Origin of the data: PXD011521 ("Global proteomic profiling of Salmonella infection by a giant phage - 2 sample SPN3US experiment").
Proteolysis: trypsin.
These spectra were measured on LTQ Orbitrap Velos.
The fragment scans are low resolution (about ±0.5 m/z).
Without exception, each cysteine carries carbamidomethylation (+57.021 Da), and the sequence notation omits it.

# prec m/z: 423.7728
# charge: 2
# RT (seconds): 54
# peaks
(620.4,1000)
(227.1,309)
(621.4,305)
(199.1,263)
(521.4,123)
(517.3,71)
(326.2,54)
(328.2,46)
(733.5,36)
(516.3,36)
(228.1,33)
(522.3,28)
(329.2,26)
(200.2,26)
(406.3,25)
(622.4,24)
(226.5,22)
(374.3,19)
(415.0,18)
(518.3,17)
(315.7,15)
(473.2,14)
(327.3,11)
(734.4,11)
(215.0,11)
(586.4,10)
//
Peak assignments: y6 = 620.4; b2 = 227.1; y6 iso1 = 621.4; a2 = 199.1; y7 = 733.5; b5 = 516.3; b3 = 374.3; y7 iso1 = 734.4
Peptide matches:
  IIFAAIAK	99%
Precursor mass error: -7.6 ppm | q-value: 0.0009